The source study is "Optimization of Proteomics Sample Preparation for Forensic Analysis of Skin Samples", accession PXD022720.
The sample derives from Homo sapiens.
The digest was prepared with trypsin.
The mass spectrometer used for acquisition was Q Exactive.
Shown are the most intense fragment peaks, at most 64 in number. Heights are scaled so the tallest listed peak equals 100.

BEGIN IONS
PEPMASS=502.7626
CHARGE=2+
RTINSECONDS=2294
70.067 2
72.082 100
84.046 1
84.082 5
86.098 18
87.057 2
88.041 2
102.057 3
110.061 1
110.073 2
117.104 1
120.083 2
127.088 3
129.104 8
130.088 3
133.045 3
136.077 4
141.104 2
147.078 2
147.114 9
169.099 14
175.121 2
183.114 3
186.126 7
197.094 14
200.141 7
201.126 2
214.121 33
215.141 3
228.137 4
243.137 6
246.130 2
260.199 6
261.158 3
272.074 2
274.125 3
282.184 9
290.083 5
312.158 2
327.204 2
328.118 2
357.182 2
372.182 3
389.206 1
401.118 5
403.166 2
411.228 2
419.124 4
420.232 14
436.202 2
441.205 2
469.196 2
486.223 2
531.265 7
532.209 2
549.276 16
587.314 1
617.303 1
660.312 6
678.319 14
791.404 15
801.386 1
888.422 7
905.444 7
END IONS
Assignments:
* 72.08 = imm V
* 84.05 = imm E-H2O
* 84.08 = imm K-NH3
* 86.10 = imm L/I
* 87.06 = imm N
* 102.06 = imm E
* 129.10 = y1-H2O
* 130.09 = y1-NH3
* 133.05 = imm C(cam)
* 147.11 = y1
* 186.13 = a2
* 197.09 = b2-NH3
* 200.14 = int NL-CO
* 214.12 = b2
* 215.14 = int LE-CO
* 228.14 = int NL
* 243.14 = int LE
* 246.13 = int C[+57.0215]L-CO
* 260.20 = y2
* 272.07 = int EC[+57.0215]-H2O
* 274.13 = int C[+57.0215]L
* 290.08 = int EC[+57.0215]
* 327.20 = b3
* 357.18 = int NLE
* 372.18 = int LEE
* 401.12 = int EEC[+57.0215]-H2O
* 403.17 = int EC[+57.0215]L
* 419.12 = int EEC[+57.0215]
* 420.23 = y3
* 486.22 = int NLEE
* 531.27 = y4-H2O
* 532.21 = int LEEC[+57.0215]
* 549.28 = y4
* 660.31 = y5-H2O
* 678.32 = y5
* 791.40 = y6
* 888.42 = y7-NH3
* 905.44 = y7
Suggested sequence: VNLEEC[+57.0215]LK
Posterior probability: 99%
Calculated monoisotopic mass: 1003.5008 Da; Error: +9.8 ppm; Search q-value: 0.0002; Organism: Homo sapiens; Neutral mass: 1003.511 Da; Order not shown by the fragments: none